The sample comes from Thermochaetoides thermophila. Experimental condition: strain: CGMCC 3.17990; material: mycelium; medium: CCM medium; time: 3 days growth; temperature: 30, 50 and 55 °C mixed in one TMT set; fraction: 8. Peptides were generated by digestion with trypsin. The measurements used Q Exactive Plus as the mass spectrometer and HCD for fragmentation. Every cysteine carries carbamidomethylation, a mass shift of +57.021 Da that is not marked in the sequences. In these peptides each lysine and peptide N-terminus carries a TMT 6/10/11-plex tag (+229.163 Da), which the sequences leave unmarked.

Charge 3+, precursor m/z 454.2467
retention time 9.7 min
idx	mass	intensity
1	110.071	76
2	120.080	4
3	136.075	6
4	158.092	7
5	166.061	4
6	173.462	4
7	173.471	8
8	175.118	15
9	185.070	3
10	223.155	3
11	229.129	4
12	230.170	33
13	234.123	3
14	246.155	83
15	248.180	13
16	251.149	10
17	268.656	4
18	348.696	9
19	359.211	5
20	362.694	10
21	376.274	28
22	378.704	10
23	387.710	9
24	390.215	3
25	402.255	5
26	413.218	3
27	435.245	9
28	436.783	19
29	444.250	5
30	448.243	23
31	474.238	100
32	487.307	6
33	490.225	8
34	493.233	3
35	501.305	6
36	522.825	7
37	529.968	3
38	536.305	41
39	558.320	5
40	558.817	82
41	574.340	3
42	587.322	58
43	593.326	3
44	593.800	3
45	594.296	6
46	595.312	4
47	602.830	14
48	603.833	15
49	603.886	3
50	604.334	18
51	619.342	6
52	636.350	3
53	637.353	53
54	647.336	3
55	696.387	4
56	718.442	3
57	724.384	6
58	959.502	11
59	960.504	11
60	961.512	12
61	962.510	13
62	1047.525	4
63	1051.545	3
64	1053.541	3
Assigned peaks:
| m/z | ion |
|---|---|
| 376.274 | y1 +K |
| 536.305 | y2 +C |
| 268.656 | y2++ |
| 637.353 | y3 +T |
| 387.710 | y4++ +H |
| 444.250 | y5++ +L |
| 359.211 | b1 +E |
| 474.238 | b2 +D |
| 587.322 | b3 +L |
| 724.384 | b4 +H |
| 362.694 | b4++ |
| 413.218 | b5++ +T |
| 493.233 | b6++ +C |
| 619.342 | y3-H2O |
| 378.704 | y4-H2O++ |
| 435.245 | y5-H2O++ |
| 696.387 | a4 |
| 448.243 | p-H2O+++ |
| 223.155 | internal LH-CO |
| 251.149 | internal LH |
| 110.071 | imm(H) |
| 230.170 | intact tag |
Possible peptides:
- EDLHTCK (prob. 99%)
Modified residues: only the fixed ones
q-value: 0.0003
Protein: Amidohydrolase-related domain-containing protein (CTHT_0019320, G0S318)
Order not shown by the fragments: none